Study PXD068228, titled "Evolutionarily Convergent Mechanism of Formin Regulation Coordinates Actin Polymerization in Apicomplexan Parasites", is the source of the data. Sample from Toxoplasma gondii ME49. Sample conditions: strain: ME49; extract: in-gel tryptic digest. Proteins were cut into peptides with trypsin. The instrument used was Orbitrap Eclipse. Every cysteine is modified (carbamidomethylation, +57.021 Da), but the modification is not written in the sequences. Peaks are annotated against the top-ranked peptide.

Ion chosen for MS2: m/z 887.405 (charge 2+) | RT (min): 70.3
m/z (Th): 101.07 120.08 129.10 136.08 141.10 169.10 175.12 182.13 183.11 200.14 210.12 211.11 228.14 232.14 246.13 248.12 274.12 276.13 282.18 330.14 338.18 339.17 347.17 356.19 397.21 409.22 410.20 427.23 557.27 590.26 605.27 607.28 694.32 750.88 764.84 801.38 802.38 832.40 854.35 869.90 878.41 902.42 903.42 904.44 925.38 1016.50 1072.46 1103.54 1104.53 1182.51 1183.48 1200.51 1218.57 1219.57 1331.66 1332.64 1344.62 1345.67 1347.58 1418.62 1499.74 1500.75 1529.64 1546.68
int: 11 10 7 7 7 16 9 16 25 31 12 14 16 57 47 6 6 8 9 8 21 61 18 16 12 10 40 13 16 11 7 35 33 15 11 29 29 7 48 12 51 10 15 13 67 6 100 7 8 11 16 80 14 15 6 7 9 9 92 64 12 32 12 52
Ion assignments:
175.12: y1 +R
232.14: y2 +G
347.17: y3 +D
607.28: y5 +PY
694.32: y6 +S
854.35: y7 +C
925.38: y8 +A
1072.46: y9 +F
1200.51: y10 +Q
1347.58: y11 +F
1418.62: y12 +A
1546.68: y13 +Q
228.14: b2 +QV
356.19: b3 +Q
427.23: b4 +A
330.14: y3-NH3
590.26: y5-NH3
1183.48: y10-NH3
1529.64: y13-NH3
764.84: y13-H2O++
210.12: b2-H2O
211.11: b2-NH3
338.18: b3-H2O
339.17: b3-NH3
409.22: b4-H2O
410.20: b4-NH3
557.27: b5-NH3
832.40: b7-NH3
101.07: a1
200.14: a2
878.41: parent-H2O++
276.13: internal FQ
120.08: immonium F
136.08: immonium Y
Suggested sequence: QVQAFQFACSPYDGR
Conf.: 99%
Other contenders: none close
PTMs: only the fixed ones | Calculated mass: 1772.7941 Da | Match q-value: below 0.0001 | Residues whose order the peaks leave open: Q1-V2, P11-Y12